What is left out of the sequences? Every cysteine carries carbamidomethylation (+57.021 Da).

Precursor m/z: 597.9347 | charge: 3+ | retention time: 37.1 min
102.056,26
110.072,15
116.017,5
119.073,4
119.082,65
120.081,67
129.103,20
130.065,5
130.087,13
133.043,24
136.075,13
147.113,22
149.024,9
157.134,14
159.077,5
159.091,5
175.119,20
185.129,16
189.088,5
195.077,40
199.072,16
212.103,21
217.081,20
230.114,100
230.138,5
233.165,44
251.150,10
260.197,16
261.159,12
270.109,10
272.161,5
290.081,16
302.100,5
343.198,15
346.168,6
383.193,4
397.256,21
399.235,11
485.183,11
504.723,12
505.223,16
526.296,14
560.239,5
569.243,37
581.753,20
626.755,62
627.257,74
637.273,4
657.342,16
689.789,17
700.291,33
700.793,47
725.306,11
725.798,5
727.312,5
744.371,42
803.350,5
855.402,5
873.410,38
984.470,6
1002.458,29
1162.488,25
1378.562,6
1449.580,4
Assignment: TQIASECEESMEHLK
How sure: 99%
Modified residues: only the fixed ones
Chemical formula: C72H118N20O29S2
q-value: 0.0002
Protein: Transcriptional regulator, IclR family (CD630_30050, Q184J6)
Position in protein: 186-200
Stretches of unproven order: T1-Q2, S5-E6
Marked peaks: 102.056 immonium E, 110.072 immonium H, 129.103 y1-H2O, 130.087 y1-NH3, 133.043 immonium C(cam), 147.113 y1, 212.103 b2-H2O, 230.114 b2, 260.197 y2, 272.161 int(IAS), 343.198 b3, 397.256 y3, 485.183 int(SMEH), 526.296 y4, 581.753 y9++, 657.342 y5, 689.789 y11++, 725.306 y12++, 744.371 y6, 855.402 y7-H2O, 873.410 y7, 1002.458 y8, 1162.488 y9, 1378.562 y11

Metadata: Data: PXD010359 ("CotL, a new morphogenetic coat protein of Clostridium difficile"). The sample analysed here came from Clostridioides difficile 630. The sample: strain: 630; material: spores; extract: total spore proteins, urea 8 M. Proteolysis: trypsin. Fragment spectra were generated by HCD and measured on Q Exactive HF.